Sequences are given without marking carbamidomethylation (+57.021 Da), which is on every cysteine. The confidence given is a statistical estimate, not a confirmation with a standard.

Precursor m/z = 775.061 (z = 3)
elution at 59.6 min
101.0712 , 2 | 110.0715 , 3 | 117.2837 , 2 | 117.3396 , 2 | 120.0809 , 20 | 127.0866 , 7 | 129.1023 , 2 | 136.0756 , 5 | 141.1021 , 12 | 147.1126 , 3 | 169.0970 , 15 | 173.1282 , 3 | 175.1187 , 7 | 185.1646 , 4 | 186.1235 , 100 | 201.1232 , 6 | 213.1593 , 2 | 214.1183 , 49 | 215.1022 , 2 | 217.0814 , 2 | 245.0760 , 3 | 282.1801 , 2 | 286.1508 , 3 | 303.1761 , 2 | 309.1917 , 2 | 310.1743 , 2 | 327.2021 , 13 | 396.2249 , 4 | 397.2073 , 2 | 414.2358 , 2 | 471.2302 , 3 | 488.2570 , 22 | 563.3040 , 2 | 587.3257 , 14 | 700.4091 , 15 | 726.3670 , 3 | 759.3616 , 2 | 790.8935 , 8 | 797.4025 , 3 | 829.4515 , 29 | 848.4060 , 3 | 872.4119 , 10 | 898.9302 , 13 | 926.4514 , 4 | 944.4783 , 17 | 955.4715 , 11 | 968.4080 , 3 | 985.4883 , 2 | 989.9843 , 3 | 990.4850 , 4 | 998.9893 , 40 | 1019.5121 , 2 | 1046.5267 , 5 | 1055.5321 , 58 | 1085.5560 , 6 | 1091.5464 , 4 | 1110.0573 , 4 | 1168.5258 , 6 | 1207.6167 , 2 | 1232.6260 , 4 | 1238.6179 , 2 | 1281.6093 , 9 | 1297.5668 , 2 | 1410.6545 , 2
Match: NVLSLTDRGEFFN(+0.98)ELVGQQR (very strong)
Mods: deamidation on N13
Intensity explained: 82%
Protein match: Integrin beta-1 (Itgb1, P09055)
Precursor neutral mass: 2322.161 Da
Matched peaks: 175.1187 -> y1, 303.1761 -> y2, 488.2570 -> y4, 587.3257 -> y5, 700.4091 -> y6, 829.4515 -> y7, 944.4783 -> y8, 1091.5464 -> y9, 1238.6179 -> y10, 790.8935 -> y13 2+, 848.4060 -> y14 2+, 898.9302 -> y15 2+, 955.4715 -> y16 2+, 998.9893 -> y17 2+, 1055.5321 -> y18 2+, 214.1183 -> b2, 327.2021 -> b3, 414.2358 -> b4, 1085.5560 -> b10, 1232.6260 -> b11, 286.1508 -> y2-NH3, 471.2302 -> y4-NH3, 989.9843 -> y17-H2O 2+, 1046.5267 -> y18-H2O 2+, 309.1917 -> b3-H2O, 310.1743 -> b3-NH3, 396.2249 -> b4-H2O, 397.2073 -> b4-NH3, 726.3670 -> b7-NH3, 186.1235 -> a2, 173.1282 -> internal-LS-CO, 185.1646 -> internal-VL-CO, 201.1232 -> internal-LS, 213.1593 -> internal-VL, 217.0814 -> internal-TD, 245.0760 -> internal-N(+0.98)E, 101.0712 -> imm. Q, 120.0809 -> imm. F, 990.4850 -> y17-H2O 2+ 13C

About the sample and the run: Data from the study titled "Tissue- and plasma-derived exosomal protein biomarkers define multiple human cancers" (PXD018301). The study covers Homo sapiens and Mus musculus. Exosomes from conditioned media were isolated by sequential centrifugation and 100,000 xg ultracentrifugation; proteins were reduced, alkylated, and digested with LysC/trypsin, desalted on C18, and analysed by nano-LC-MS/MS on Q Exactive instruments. Recorded for this sample: strain: 4T1 (breast cancer cell line); material: exosomes from cell culture supernatant; extract: sequential ultracentrifugation, tryptic digest. Digestion protease: trypsin. Fragmentation used: HCD.